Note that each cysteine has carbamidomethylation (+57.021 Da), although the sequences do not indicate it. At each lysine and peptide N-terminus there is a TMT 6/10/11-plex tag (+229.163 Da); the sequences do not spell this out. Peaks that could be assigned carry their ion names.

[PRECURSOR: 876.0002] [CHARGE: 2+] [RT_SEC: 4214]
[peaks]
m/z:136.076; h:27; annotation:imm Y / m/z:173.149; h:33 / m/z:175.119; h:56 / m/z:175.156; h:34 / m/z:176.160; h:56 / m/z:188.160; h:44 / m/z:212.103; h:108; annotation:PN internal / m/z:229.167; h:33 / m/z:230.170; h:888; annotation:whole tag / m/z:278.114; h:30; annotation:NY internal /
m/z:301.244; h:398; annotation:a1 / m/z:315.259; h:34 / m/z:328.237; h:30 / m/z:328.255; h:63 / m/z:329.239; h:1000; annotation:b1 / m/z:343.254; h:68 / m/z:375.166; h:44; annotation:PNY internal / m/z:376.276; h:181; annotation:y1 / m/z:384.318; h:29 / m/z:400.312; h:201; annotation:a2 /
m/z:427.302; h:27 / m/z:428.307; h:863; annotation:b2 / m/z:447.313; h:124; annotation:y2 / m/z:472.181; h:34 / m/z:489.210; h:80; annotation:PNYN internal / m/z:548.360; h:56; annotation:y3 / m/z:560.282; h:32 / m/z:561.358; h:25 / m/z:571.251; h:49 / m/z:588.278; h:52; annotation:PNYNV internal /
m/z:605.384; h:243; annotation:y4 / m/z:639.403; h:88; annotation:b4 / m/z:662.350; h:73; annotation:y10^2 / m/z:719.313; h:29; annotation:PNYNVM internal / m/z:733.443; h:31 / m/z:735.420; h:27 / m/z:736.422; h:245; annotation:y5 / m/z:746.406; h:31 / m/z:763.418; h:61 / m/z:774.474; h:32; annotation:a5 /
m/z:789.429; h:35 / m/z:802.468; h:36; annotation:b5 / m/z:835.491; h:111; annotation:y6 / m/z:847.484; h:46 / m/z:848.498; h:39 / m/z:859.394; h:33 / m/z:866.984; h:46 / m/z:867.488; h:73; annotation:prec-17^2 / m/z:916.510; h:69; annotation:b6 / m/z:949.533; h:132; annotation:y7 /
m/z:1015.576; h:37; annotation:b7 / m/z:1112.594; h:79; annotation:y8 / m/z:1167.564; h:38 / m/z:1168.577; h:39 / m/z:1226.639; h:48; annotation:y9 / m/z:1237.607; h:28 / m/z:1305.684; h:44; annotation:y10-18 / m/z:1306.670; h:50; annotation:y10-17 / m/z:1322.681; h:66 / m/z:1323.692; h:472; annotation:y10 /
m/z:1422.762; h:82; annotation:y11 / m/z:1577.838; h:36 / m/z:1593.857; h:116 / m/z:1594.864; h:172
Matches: {"VVPNYNVMGTAK": "near certain"}
Chemical formula: C73[13C]8H133N17[15N]2O21S | Theoretical neutral mass: 1749.9853 Da | Matched intensity: 80% | Bonds covered: 11 of 11 | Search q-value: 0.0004 | Neutral mass: 1749.986 Da | Order taken from the database: none

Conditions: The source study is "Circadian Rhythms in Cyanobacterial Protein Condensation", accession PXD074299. The analysed material came from Synechococcus elongatus PCC 7942 = FACHB-805. The protein sample was treated with trypsin for digestion. Instrument = Orbitrap Fusion Lumos; fragmentation = HCD.